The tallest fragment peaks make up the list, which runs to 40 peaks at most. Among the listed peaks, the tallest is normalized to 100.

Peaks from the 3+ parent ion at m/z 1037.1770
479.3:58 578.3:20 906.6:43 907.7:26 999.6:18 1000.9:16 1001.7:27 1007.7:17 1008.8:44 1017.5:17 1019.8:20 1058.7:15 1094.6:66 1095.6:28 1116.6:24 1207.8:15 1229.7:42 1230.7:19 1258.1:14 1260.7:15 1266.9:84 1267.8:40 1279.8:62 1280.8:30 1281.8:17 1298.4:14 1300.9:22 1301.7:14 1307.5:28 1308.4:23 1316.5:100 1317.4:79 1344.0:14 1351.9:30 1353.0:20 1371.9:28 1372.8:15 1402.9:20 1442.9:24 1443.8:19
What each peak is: y4 at 479.3; y5 +V at 578.3; y8 +SQL at 906.6; y9 +T at 1007.7; y10 +S at 1094.6; y11 +L at 1207.8; b9 at 1017.5; b10 +V at 1116.6; b11 +I at 1229.7; b12 +A at 1300.9; b13 +A at 1371.9; b14 +A at 1442.9; b19^2 at 1008.8; b24^2 at 1266.9; b25^2 +V at 1316.5; b26^2 +A at 1351.9; y12-H2O at 1260.7; b25-H2O^2 at 1307.5; b9-H2O or b19-H2O^2 at 999.6; y8 isotope at 907.7; y10 isotope at 1095.6; b11 isotope at 1230.7; b12 isotope at 1301.7; b13 isotope at 1372.8; b14 isotope at 1443.8
Interpretation: TED(+57.02)SGLQTQVIAAATQC(+57.02)ALSTSQLVAC(+57.02)TK [less likely]; TE(+57.02)DSGLQTQVIAAATQC(+57.02)ALSTSQLVAC(+57.02)TK [less likely]; (+57.02)-TEDSGLQTQVIAAATQC(+57.02)ALSTSQLVAC(+57.02)TK [less likely]
Localization is not certain.
Measured neutral mass: 3108.509 Da

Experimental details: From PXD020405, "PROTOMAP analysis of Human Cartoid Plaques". The sample comes from Homo sapiens. The protease used was trypsin. Dissociation method: CID. Fragment m/z values are accurate only to about 0.5.